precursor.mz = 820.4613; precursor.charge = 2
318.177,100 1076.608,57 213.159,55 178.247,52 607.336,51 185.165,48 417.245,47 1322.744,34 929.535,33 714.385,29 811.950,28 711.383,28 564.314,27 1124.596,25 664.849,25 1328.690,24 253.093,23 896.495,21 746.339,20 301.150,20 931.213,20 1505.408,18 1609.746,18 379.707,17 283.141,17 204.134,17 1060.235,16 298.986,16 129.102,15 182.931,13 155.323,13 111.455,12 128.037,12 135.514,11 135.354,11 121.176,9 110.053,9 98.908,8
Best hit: VLVDHFGKVEVVNGK
Assignment confidence: very high
Chemical formula: C75H122N20O21; Precursor error: -0.8 ppm; Cleavages seen: 9 of 14; Precursor neutral mass: 1638.908 Da; Order not fixed by the main ion series: V1-L2, G7-K8, V9-V11, G14-K15
Assigned peaks: 318.177 is y3; 1076.608 is y10; 213.159 is b2; 607.336 is y11^2; 185.165 is a2; 417.245 is y4; 1322.744 is b12; 929.535 is y9; 714.385 is y13^2; 811.950 is prec-NH3^2; 711.383 is b6; 564.314 is b5; 664.849 is y12^2; 1328.690 is y12; 253.093 is DH internal; 896.495 is b8; 301.150 is y3-NH3; 204.134 is y2; 129.102 is y1-H2O

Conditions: organism=Prevotella intermedia ATCC 25611 = DSM 20706. Sample details: strain: ATCC 25611. Proteolysis: trypsin. Data acquired on Orbitrap Fusion Lumos.